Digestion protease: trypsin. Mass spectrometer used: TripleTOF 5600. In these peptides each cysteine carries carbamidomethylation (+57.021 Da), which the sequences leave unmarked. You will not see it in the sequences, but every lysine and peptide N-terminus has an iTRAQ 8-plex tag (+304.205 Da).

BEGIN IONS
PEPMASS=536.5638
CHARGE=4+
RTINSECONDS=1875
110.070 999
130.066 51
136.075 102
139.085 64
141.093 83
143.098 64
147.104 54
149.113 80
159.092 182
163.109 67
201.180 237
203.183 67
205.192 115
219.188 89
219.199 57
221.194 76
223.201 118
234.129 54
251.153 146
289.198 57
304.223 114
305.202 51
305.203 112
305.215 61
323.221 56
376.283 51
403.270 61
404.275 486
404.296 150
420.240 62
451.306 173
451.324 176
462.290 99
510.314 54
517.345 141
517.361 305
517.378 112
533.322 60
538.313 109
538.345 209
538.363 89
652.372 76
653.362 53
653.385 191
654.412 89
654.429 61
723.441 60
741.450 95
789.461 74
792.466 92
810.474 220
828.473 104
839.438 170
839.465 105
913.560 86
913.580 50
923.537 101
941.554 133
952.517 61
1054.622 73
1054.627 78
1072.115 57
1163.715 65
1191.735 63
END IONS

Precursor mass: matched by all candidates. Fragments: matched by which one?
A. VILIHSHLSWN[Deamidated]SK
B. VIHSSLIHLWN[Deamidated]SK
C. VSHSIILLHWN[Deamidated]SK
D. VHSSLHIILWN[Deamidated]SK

It's B: VIHSSLIHLWN[Deamidated]SK.

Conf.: firm, 98%
Identified fragments: imm(H) at 110.070, b1 at 404.275, b2 at 517.361, b5-H2O at 810.474, y2 at 538.345, y3 at 653.385, imm(W) at 159.092, y1 at 451.324, b6 at 941.554, y4 at 839.465, b5 at 828.473, b6-H2O at 923.537, b6-H2O++ at 462.290, b4 at 741.450, b7 at 1054.627, a8 at 1163.715, b8 at 1191.735, b3 at 654.429, y5 at 952.517, b4-H2O at 723.441, precursor++ at 1072.115, a1 at 376.283